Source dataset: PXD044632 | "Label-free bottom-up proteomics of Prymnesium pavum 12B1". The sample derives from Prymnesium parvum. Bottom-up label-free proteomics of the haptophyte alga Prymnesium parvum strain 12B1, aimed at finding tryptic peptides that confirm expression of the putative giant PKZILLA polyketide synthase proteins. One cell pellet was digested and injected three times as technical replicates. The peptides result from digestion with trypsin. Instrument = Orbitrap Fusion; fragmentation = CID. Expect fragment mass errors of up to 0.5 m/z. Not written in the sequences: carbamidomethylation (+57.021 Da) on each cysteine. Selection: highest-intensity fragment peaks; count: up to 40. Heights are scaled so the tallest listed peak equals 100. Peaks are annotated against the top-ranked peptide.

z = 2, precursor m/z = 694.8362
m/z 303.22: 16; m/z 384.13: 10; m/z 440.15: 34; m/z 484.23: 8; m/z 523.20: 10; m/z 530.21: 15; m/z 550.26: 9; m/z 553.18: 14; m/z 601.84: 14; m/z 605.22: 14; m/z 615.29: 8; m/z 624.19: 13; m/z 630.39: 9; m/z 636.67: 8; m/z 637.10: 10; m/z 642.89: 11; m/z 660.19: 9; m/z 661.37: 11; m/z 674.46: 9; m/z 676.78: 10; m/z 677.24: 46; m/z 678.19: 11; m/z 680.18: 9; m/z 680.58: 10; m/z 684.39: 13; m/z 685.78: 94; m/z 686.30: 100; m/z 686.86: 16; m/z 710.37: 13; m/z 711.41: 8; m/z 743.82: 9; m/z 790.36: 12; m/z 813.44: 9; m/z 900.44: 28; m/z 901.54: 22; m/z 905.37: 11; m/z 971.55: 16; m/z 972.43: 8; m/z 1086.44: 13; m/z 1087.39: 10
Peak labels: 686.30 is precursor-H2O^2, 440.15 is y3, 900.44 is y7, 303.22 is y2, 971.55 is y8, 553.18 is y4, 684.39 is y5, 1086.44 is b10, 1087.39 is b10 isotope, 813.44 is y6, 972.43 is y8 isotope
Likeliest peptide: AAQFASEMLHQR
Confidence: 0.99
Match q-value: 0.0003
Protein match: PPM-type phosphatase domain-containing protein (AB1Y20_021115, A0AB34JHV5)
Observed mass: 1387.658 Da